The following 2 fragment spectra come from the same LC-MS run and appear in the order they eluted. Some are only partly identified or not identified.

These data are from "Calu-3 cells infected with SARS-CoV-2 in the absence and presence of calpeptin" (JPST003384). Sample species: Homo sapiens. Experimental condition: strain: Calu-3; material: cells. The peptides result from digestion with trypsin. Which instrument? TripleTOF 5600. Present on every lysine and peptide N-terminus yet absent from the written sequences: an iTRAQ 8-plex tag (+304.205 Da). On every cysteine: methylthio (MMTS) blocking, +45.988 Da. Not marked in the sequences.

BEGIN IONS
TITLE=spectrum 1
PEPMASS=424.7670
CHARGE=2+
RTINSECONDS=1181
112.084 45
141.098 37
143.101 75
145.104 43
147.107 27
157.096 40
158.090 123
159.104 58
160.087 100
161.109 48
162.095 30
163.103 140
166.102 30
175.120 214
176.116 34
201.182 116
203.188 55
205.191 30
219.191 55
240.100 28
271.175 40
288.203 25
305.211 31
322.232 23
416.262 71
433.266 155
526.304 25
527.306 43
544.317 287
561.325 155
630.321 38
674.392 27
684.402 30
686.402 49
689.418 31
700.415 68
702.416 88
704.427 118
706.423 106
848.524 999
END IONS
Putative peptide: unassigned

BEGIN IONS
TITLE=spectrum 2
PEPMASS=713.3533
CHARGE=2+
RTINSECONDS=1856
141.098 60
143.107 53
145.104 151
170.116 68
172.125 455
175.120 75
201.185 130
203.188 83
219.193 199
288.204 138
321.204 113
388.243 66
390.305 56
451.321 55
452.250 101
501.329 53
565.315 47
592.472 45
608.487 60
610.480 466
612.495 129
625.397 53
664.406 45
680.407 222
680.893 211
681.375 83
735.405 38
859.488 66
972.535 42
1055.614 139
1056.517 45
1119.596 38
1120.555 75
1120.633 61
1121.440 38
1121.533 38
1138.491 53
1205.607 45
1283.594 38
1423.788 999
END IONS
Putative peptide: no peptide assigned